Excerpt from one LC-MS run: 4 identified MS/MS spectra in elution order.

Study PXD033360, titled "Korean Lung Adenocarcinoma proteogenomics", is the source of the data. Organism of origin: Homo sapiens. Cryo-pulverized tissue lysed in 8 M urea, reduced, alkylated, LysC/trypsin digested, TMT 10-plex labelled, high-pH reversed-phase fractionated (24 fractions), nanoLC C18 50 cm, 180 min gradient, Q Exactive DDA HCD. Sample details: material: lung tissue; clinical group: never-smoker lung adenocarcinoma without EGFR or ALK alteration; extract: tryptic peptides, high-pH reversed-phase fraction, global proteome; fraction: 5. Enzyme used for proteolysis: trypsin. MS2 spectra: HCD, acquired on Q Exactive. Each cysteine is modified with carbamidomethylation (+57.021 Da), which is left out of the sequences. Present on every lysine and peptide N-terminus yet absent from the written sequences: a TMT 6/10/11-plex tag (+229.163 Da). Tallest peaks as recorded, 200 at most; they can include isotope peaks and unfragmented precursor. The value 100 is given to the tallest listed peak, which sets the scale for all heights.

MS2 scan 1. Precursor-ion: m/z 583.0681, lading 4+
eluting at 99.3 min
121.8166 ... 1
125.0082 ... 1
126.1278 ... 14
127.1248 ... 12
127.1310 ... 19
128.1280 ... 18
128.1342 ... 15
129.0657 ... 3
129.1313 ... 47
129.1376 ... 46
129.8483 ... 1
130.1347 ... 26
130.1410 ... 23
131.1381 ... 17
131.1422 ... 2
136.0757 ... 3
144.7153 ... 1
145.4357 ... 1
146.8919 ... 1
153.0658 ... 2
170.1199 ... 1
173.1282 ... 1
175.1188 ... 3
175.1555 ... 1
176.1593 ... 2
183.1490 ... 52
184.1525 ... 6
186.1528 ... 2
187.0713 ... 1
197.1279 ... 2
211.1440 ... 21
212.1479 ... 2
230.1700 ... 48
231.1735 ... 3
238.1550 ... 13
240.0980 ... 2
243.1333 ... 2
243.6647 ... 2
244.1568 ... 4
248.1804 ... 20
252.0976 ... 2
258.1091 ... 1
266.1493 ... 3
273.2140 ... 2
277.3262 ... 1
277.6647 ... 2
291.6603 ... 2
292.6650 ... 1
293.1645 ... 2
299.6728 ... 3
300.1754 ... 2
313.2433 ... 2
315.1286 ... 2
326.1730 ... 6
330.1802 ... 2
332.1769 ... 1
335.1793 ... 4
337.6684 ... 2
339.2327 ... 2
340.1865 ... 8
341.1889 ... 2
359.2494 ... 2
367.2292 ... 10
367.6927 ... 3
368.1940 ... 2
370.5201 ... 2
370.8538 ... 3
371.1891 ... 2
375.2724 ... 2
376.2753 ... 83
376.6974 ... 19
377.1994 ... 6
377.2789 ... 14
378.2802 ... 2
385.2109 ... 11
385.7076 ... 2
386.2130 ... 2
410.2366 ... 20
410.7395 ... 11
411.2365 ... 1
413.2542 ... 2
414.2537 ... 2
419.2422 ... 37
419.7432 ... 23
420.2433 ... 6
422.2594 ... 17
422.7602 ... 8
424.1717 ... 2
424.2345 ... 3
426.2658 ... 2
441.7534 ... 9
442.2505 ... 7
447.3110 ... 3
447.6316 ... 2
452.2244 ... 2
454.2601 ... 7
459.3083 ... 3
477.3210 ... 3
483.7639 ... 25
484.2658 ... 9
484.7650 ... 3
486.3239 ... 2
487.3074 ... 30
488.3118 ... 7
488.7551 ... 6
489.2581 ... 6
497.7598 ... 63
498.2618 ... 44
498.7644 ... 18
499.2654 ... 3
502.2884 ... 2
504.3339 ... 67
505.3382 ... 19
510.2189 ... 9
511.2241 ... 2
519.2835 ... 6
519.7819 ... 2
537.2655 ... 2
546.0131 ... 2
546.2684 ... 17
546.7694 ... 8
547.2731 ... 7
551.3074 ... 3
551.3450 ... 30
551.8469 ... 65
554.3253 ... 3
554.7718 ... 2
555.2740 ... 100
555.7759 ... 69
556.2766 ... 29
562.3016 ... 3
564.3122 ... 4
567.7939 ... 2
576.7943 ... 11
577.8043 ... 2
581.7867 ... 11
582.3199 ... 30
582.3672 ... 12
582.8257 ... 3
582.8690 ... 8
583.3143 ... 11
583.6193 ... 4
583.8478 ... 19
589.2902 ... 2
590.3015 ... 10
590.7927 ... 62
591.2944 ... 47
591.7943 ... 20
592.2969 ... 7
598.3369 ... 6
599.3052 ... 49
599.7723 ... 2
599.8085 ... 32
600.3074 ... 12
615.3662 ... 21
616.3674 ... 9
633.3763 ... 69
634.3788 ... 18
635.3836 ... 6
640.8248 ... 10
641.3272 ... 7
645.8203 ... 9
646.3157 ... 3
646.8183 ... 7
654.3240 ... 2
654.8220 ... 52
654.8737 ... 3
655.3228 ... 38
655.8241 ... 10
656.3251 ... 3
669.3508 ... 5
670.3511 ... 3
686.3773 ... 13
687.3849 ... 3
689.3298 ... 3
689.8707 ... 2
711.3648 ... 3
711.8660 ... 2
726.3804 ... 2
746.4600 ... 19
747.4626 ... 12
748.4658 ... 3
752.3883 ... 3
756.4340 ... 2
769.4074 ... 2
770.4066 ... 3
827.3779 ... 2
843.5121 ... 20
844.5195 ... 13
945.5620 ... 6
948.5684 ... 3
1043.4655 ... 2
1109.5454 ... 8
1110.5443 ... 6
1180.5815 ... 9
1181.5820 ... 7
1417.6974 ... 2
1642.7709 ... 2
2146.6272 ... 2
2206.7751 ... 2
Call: HSQSM(ox)IEDAQLPLEQK selected as M+1
Reliability: 90%
Backbone bonds with an ion: 9 of 15; Species: Homo sapiens
Ions assigned: 376.28 = y1+, 504.33 = y2+, 633.38 = y3+, 746.46 = y4+, 843.51 = y5+, 422.26 = y5++, 367.23 = b1+, 454.26 = b2+, 291.66 = b3++, 669.35 = b4+, 335.18 = b4++, 359.25 = y1-NH3+, 486.32 = y2-H2O+, 487.31 = y2-NH3+, 244.16 = y2-NH3++, 615.37 = y3-H2O+, 413.25 = y5-H2O++, 564.31 = b3-H2O+, 326.17 = b4-H2O++, 752.39 = b5-CH4SO+, 1109.55 = b8-CH4SO+, 1180.58 = b9-CH4SO+, 339.23 = a1+, 426.27 = a2+, 554.33 = a3+, 315.13 = int DAQ, 340.19 = int PLE, 371.19 = int LEQ, 410.24 = int AQLP, 230.17 = tag ion, 126.13 = reporter ion, 127.12 = reporter ion, 127.13 = reporter ion, 128.13 = reporter ion, 128.13 = reporter ion, 129.13 = reporter ion, 129.14 = reporter ion, 130.13 = reporter ion, 130.14 = reporter ion, 131.14 = reporter ion, 131.14 = reporter ion, 231.17 = tag ion M+1, 341.19 = int PLE M+1, 377.28 = y1+ M+1, 378.28 = y1+ M+2, 411.24 = int AQLP M+1, 422.76 = y5++ M+1, 488.31 = y2-NH3+ M+1, 505.34 = y2+ M+1, 616.37 = y3-H2O+ M+1, 634.38 = y3+ M+1, 635.38 = y3+ M+2, 670.35 = b4+ M+1, 747.46 = y4+ M+1, 748.47 = y4+ M+2, 844.52 = y5+ M+1, 1110.54 = b8-CH4SO+ M+1, 1181.58 = b9-CH4SO+ M+1

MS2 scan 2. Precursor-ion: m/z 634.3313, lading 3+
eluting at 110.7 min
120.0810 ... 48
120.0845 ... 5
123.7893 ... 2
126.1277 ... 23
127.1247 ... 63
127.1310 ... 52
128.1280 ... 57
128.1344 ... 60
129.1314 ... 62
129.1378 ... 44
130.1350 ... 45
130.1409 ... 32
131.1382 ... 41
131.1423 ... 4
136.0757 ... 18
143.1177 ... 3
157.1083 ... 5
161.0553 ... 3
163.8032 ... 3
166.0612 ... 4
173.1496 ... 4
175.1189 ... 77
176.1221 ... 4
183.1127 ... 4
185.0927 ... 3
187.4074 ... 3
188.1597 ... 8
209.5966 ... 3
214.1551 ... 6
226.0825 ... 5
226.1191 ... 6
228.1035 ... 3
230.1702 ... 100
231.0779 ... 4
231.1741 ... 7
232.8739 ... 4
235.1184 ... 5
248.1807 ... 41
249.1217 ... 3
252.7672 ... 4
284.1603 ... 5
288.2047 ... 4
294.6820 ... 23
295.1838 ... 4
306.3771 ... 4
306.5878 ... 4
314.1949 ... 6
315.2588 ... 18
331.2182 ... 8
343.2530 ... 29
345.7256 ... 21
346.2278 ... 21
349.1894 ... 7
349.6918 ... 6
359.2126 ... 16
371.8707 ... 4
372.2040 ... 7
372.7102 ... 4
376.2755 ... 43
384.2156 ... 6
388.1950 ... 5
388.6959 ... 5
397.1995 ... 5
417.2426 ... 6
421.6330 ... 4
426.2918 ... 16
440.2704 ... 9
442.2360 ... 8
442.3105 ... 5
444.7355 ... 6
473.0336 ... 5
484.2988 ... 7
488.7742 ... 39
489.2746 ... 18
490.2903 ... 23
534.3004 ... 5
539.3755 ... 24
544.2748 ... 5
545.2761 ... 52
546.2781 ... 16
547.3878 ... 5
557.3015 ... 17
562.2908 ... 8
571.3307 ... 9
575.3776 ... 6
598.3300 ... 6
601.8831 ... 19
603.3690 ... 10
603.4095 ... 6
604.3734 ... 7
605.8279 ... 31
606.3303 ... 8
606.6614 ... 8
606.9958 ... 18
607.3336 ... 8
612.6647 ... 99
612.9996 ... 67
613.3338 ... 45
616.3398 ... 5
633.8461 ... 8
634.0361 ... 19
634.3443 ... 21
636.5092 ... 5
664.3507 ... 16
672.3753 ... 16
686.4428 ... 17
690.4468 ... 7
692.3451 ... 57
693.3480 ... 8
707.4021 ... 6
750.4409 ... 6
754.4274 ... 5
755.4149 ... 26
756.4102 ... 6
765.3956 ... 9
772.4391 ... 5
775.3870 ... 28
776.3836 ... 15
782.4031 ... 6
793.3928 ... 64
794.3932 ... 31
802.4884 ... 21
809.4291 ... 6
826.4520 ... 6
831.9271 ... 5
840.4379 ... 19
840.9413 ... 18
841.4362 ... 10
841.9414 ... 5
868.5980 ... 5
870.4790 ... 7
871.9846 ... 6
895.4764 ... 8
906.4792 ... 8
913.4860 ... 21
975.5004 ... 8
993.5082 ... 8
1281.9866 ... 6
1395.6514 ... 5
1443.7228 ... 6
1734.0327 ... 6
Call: EGEFTLSAM(ox)TSGIRR selected as M+1
Reliability: 99%
Backbone bonds with an ion: 9 of 14; Species: Homo sapiens
Ions assigned: 175.12 = y1+, 331.22 = y2+, 294.68 = y5++, 359.21 = b1+, 545.28 = b3+, 692.35 = b4+, 793.39 = b5+, 906.48 = b6+, 993.51 = b7+, 157.11 = y1-H2O+, 314.19 = y2-NH3+, 426.29 = y3-H2O+, 484.30 = y4-NH3+, 571.33 = y5-NH3+, 672.38 = y6-NH3+, 772.44 = y7-CH4SO+, 775.39 = b5-H2O+, 975.50 = b7-H2O+, 664.35 = a4+, 765.40 = a5+, 612.66 = prec-CH4SO+++, 120.08 = immonium F, 230.17 = tag ion, 126.13 = reporter ion, 127.12 = reporter ion, 127.13 = reporter ion, 128.13 = reporter ion, 128.13 = reporter ion, 129.13 = reporter ion, 129.14 = reporter ion, 130.14 = reporter ion, 130.14 = reporter ion, 131.14 = reporter ion, 131.14 = reporter ion, 176.12 = y1+ M+1, 231.17 = tag ion M+1, 295.18 = y5++ M+1, 546.28 = b3+ M+1, 613.00 = prec-CH4SO+++ M+1, 613.33 = prec-CH4SO+++ M+2, 693.35 = b4+ M+1, 776.38 = b5-H2O+ M+1, 794.39 = b5+ M+1

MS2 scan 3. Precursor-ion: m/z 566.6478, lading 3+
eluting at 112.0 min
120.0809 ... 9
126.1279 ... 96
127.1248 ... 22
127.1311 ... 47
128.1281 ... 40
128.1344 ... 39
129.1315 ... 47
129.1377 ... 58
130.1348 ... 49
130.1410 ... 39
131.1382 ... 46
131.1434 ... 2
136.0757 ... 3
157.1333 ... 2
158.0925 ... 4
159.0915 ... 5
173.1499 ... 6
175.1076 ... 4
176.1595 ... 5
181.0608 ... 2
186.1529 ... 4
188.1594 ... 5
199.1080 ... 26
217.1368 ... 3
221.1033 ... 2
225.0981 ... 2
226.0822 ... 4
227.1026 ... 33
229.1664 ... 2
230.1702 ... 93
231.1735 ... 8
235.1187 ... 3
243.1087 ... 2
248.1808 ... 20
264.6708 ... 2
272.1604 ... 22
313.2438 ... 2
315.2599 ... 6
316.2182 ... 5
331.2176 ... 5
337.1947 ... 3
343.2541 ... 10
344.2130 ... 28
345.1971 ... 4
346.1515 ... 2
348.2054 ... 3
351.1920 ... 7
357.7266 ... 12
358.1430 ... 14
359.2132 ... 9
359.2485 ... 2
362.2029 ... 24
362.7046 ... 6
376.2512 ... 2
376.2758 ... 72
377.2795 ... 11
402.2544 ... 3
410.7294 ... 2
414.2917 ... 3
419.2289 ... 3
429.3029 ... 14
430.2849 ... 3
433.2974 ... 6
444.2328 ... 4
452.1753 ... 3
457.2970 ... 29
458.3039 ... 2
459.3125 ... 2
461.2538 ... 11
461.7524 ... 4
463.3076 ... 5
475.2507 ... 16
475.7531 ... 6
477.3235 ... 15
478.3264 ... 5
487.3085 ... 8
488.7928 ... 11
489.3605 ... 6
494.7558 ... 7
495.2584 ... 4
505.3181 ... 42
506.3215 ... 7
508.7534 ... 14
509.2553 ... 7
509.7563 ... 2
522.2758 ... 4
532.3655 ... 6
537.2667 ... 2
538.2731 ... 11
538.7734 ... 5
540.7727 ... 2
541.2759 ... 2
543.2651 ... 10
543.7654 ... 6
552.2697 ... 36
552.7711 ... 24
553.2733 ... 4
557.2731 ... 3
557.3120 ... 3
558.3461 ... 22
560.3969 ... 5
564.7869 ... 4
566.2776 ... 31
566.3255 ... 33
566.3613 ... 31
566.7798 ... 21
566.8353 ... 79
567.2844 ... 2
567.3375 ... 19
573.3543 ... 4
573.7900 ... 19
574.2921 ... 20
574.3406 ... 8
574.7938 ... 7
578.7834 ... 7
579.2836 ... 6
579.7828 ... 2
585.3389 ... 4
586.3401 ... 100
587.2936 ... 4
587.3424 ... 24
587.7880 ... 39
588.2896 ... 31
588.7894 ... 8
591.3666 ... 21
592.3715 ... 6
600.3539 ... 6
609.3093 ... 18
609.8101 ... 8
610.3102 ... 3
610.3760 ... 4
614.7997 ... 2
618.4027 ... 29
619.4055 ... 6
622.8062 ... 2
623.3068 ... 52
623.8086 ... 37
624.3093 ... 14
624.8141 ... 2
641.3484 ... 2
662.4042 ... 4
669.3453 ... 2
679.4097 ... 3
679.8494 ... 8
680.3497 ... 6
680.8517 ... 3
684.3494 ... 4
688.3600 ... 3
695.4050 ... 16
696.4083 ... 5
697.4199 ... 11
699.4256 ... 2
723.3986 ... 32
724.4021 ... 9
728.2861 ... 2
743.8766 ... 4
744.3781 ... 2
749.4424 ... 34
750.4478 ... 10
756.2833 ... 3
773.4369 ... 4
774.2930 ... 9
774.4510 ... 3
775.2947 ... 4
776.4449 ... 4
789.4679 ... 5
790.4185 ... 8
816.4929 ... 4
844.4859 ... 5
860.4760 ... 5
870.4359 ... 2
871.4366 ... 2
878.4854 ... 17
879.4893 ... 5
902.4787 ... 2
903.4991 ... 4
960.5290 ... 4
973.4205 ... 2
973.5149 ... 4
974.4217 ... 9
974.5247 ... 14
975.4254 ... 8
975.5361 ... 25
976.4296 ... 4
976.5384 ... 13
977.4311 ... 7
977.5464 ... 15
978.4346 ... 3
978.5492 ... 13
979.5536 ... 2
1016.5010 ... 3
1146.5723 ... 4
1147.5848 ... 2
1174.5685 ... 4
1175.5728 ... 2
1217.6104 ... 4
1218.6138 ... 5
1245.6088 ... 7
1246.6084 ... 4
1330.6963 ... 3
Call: NLEHPEMLEK
Reliability: 99%
Backbone bonds with an ion: 9 of 9; Species: Homo sapiens; Termini: one end was not made by the enzyme
Ions assigned: 376.28 = y1+, 505.32 = y2+, 618.40 = y3+, 749.44 = y4+, 878.49 = y5+, 975.54 = y6+, 344.21 = b1+, 457.30 = b2+, 586.34 = b3+, 723.40 = b4+, 362.20 = b4++, 410.73 = b5++, 475.25 = b6++, 540.77 = b7++, 359.25 = y1-NH3+, 487.31 = y2-H2O+, 860.48 = y5-H2O+, 669.35 = y9-NH3++, 316.22 = a1+, 429.30 = a2+, 558.35 = a3+, 695.41 = a4+, 358.14 = int PEM, 230.17 = tag ion, 126.13 = reporter ion, 127.12 = reporter ion, 127.13 = reporter ion, 128.13 = reporter ion, 128.13 = reporter ion, 129.13 = reporter ion, 129.14 = reporter ion, 130.13 = reporter ion, 130.14 = reporter ion, 131.14 = reporter ion, 131.14 = reporter ion, 231.17 = tag ion M+1, 362.70 = b4++ M+1, 377.28 = y1+ M+1, 458.30 = b2+ M+1, 475.75 = b6++ M+1, 506.32 = y2+ M+1, 541.28 = b7++ M+1, 587.34 = b3+ M+1, 619.41 = y3+ M+1, 696.41 = a4+ M+1, 724.40 = b4+ M+1, 750.45 = y4+ M+1, 879.49 = y5+ M+1, 976.54 = y6+ M+1, 977.55 = y6+ M+2, 978.55 = y6+ M+3

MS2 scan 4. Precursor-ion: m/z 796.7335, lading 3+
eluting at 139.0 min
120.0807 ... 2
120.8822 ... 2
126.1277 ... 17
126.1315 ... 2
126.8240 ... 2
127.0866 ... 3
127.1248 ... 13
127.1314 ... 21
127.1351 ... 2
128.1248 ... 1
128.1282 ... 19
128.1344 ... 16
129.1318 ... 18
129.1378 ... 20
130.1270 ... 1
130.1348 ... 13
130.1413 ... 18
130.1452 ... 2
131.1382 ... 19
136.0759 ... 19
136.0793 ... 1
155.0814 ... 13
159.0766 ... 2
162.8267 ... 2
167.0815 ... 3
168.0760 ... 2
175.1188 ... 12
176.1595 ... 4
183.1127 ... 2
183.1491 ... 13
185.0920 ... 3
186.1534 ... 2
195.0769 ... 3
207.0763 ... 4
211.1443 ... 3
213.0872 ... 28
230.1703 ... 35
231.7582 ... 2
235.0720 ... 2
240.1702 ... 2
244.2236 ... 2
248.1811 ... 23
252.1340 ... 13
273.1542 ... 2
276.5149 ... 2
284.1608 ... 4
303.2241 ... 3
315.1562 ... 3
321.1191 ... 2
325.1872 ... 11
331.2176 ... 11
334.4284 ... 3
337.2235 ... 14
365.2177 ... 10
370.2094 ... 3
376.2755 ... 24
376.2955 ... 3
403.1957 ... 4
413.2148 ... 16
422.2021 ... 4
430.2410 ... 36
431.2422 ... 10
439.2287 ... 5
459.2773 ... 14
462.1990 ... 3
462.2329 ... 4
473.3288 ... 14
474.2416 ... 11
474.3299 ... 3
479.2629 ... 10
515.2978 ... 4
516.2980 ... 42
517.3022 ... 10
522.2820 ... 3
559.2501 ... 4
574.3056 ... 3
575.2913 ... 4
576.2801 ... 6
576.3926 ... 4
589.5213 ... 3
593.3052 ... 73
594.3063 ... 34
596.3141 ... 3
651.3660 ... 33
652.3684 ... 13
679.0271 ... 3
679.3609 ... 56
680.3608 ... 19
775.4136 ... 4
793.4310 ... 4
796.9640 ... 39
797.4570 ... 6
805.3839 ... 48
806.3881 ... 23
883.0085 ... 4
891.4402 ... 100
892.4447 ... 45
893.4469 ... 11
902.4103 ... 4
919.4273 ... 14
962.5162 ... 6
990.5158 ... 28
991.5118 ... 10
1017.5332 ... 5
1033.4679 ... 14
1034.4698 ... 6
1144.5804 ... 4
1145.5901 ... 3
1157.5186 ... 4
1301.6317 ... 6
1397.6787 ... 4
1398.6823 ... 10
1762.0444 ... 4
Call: TQGYPDVPGPLNNPDYPGTR selected as M+1
Reliability: 99%
Backbone bonds with an ion: 13 of 19; Species: Homo sapiens
Ions assigned: 175.12 = y1+, 430.24 = y4+, 593.31 = y5+, 805.38 = y7+, 403.20 = y7++, 919.43 = y8+, 1033.47 = y9+, 1397.68 = y13+, 331.22 = b1+, 459.28 = b2+, 516.30 = b3+, 679.36 = b4+, 891.44 = b6+, 990.52 = b7+, 1144.58 = b9+, 413.21 = y4-NH3+, 575.29 = y5-H2O+, 576.28 = y5-NH3+, 303.22 = a1+, 651.37 = a4+, 962.52 = a7+, 127.09 = int PG-CO, 155.08 = int PG, 159.08 = int GT, 183.15 = int PL-CO, 185.09 = int PD-CO, 211.14 = int PL, 213.09 = int PD, 252.13 = int PGP, 325.19 = int PLN, 365.22 = int PGPL, 439.23 = int PLNN, 479.26 = int PGPLN, 136.08 = immonium Y, 230.17 = tag ion, 126.13 = reporter ion, 126.13 = reporter ion, 127.12 = reporter ion, 127.13 = reporter ion, 127.14 = reporter ion, 128.12 = reporter ion, 128.13 = reporter ion, 128.13 = reporter ion, 129.13 = reporter ion, 129.14 = reporter ion, 130.13 = reporter ion, 130.13 = reporter ion, 130.14 = reporter ion, 130.15 = reporter ion, 131.14 = reporter ion, 431.24 = y4+ M+1, 517.30 = b3+ M+1, 594.31 = y5+ M+1, 652.37 = a4+ M+1, 680.36 = b4+ M+1, 806.39 = y7+ M+1, 892.44 = b6+ M+1, 893.45 = b6+ M+2, 991.51 = b7+ M+1, 1034.47 = y9+ M+1, 1145.59 = b9+ M+1, 1398.68 = y13+ M+1